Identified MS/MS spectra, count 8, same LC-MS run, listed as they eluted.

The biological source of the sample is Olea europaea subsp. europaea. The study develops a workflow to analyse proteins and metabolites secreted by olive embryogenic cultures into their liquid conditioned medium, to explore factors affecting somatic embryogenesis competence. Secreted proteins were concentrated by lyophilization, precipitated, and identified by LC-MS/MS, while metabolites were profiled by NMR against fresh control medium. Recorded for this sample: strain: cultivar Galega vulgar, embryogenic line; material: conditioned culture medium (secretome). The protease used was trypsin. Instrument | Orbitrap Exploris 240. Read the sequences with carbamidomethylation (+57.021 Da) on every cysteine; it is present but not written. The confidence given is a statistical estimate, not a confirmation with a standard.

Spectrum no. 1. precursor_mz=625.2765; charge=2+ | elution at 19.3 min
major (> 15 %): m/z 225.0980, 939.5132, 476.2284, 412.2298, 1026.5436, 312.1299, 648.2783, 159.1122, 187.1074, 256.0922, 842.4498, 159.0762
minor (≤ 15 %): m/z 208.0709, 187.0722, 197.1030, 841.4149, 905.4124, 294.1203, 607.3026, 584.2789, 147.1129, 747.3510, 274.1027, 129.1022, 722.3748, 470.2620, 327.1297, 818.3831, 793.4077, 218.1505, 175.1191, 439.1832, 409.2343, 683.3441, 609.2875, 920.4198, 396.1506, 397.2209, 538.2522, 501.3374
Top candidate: DASASAVGDPGM[Oxidation]R 0.95 or DASASAVGDP[Oxidation]GMR 0.05
Elemental formula: C48H80N16O21S; Monoisotopic mass: 1248.5405 Da; Bonds covered: 8 of 12; Taxon: Olea europaea; Measured neutral mass: 1248.538 Da
Matched peaks, taking the likeliest candidate: 159.0762 = a2; 175.1191 = y1; 187.0722 = b2; 256.0922 = b3-18; 274.1027 = b3; 327.1297 = b4-18; 412.2298 = y4-64; 476.2284 = y4; 584.2789 = y6-64; 648.2783 = y6; 683.3441 = y7-64; 747.3510 = y7; 818.3831 = y8; 841.4149 = y9-64; 905.4124 = y9

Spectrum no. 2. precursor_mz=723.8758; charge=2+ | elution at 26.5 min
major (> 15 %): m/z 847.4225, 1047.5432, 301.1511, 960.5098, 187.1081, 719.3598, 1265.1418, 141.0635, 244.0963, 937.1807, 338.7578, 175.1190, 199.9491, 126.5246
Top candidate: VSNVSLGASEQDIK 0.90
Elemental formula: C60H103N17O24; Monoisotopic mass: 1445.7362 Da; Bonds covered: 6 of 13; Taxon: Olea europaea; Measured neutral mass: 1445.737 Da
Matched peaks: 187.1081 = b2; 244.0963 = internal QD; 301.1511 = b3; 719.3598 = y6; 847.4225 = y8; 960.5098 = y9; 1047.5432 = y10

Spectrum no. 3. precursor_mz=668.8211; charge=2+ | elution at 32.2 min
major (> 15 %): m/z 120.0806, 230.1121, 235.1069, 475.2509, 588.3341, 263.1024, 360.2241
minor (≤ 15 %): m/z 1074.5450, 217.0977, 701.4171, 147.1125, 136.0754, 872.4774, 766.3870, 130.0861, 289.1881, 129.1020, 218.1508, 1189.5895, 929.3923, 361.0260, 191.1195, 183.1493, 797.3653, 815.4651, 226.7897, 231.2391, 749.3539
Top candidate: FDSDGNLIDAAAK 0.99
Elemental formula: C57H89N15O22; Monoisotopic mass: 1335.6307 Da; Bonds covered: 10 of 12; Taxon: Olea europaea; Measured neutral mass: 1335.628 Da
Matched peaks: 120.0806 = immonium F; 129.1020 = y1-18; 130.0861 = y1-17; 147.1125 = y1; 218.1508 = y2; 235.1069 = a2; 263.1024 = b2; 289.1881 = y3; 360.2241 = y4; 475.2509 = y5; 588.3341 = y6; 701.4171 = y7; 815.4651 = y8; 872.4774 = y9; 1074.5450 = y11

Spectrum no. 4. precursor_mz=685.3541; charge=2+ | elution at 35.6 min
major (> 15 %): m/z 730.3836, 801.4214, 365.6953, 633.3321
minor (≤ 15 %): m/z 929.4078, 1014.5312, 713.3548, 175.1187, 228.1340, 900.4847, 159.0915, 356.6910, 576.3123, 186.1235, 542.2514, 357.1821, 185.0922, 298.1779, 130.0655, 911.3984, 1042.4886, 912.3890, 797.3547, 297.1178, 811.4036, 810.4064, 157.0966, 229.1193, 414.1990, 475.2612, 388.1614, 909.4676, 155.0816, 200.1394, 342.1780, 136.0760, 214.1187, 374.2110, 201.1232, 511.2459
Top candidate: SPLYVVAESYGGK 0.90
Elemental formula: C63H96N14O20; Monoisotopic mass: 1368.6925 Da; Bonds covered: 5 of 12; Taxon: Olea europaea; Measured neutral mass: 1368.694 Da
Matched peaks: 136.0760 = immonium Y; 157.0966 = a2; 185.0922 = b2; 186.1235 = y2-18; 298.1779 = b3; 511.2459 = y5; 633.3321 = y12-17(2+); 810.4064 = y8; 811.4036 = y8 iso1; 909.4676 = y9

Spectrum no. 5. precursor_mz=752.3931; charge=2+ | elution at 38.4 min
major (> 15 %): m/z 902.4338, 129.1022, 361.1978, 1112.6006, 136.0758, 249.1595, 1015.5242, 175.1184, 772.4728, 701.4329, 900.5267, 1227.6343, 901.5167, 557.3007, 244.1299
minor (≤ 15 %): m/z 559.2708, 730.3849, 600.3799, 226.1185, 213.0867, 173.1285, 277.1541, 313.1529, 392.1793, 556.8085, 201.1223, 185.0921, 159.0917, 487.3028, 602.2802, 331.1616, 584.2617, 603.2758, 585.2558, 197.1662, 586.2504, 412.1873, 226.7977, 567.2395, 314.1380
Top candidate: IYDPDQATLQALR 0.99
Elemental formula: C66H106N18O22; Monoisotopic mass: 1502.7729 Da; Bonds covered: 8 of 12; Taxon: Olea europaea; Measured neutral mass: 1502.772 Da
Matched peaks: 136.0758 = immonium Y; 175.1184 = y1; 249.1595 = a2; 277.1541 = b2; 392.1793 = b3; 487.3028 = y4; 556.8085 = y10(2+); 586.2504 = b5-18; 600.3799 = y5; 701.4329 = y6; 772.4728 = y7; 900.5267 = y8; 1112.6006 = y10; 1227.6343 = y11

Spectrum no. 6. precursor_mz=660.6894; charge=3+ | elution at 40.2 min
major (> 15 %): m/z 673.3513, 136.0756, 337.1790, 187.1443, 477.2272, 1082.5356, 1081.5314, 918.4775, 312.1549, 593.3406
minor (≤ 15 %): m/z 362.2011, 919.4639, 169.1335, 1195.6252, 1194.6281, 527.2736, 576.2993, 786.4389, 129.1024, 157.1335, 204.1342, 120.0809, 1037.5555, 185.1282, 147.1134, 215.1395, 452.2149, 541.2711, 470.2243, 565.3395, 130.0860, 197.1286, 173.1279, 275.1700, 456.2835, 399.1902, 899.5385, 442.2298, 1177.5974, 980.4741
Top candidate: TLQLHPNNYLIPVDSAGK 0.99
Elemental formula: C89H142N24O27; Monoisotopic mass: 1979.0476 Da; Bonds covered: 13 of 17; Taxon: Olea europaea; Measured neutral mass: 1979.046 Da
Matched peaks: 129.1024 = y1-18; 130.0860 = y1-17; 136.0756 = immonium Y; 147.1134 = y1; 187.1443 = a2; 197.1286 = b2-18; 204.1342 = y2; 215.1395 = b2; 275.1700 = y3; 312.1549 = internal PVD; 337.1790 = y7(2+); 362.2011 = y4; 399.1902 = internal PVDS; 456.2835 = b4; 470.2243 = internal PVDSA; 477.2272 = y5; 541.2711 = b9(2+); 576.2993 = y6; 593.3406 = b5; 673.3513 = y7; 786.4389 = y8; 918.4775 = b8; 1081.5314 = b9; 1082.5356 = b9 iso1; 1177.5974 = b10-17; 1194.6281 = b10; 1195.6252 = b10 iso1

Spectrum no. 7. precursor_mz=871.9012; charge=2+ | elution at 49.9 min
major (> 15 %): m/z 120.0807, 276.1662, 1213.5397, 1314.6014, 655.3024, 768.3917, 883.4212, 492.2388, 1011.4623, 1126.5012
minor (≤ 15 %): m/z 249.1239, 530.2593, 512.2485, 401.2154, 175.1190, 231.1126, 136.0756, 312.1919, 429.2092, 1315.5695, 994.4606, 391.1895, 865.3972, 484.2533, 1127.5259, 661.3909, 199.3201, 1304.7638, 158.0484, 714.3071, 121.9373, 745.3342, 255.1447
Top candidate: [Gln->pyro-Glu]-QGLFTSDQDLYTDTR 0.99
Elemental formula: C75H111N19O29; Monoisotopic mass: 1741.7795 Da; Bonds covered: 11 of 14; Taxon: Olea europaea; Measured neutral mass: 1741.788 Da
Matched peaks: 120.0807 = immonium F; 136.0756 = immonium Y; 175.1190 = y1; 231.1126 = internal FT-18; 249.1239 = internal FT; 276.1662 = y2; 391.1895 = y3; 401.2154 = a4; 429.2092 = b4; 492.2388 = y4; 512.2485 = b5-18; 530.2593 = b5; 655.3024 = y5; 714.3071 = b7-18; 768.3917 = y6; 865.3972 = y7-18; 883.4212 = y7; 994.4606 = y8-17; 1011.4623 = y8; 1126.5012 = y9; 1213.5397 = y10; 1314.6014 = y11

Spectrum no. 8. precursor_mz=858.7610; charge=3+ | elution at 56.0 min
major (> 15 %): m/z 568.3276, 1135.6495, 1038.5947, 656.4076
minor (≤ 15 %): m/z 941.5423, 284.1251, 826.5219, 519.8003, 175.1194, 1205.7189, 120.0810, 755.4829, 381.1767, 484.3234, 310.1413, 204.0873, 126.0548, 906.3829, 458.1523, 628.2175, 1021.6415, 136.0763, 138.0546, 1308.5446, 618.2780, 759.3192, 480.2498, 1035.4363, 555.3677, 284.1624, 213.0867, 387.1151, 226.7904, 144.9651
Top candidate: DSDSASTLEFDSAIPPDAVTAPLVR 0.90
Elemental formula: C111H176N28O42; Monoisotopic mass: 2573.2497 Da; Bonds covered: 10 of 24; Taxon: Olea europaea; Measured neutral mass: 2573.261 Da
Matched peaks: 120.0810 = immonium F; 175.1194 = y1; 213.0867 = internal PD; 284.1251 = internal PDA; 310.1413 = internal PPD; 381.1767 = internal PPDA; 387.1151 = b4-18; 458.1523 = b5-18; 480.2498 = internal PPDAV; 484.3234 = y4; 519.8003 = y10(2+); 555.3677 = y5; 568.3276 = y11(2+); 656.4076 = y6; 755.4829 = y7; 759.3192 = b8-18; 826.5219 = y8; 906.3829 = b9; 941.5423 = y9; 1035.4363 = b10-18; 1038.5947 = y10; 1135.6495 = y11; 1308.5446 = b13-18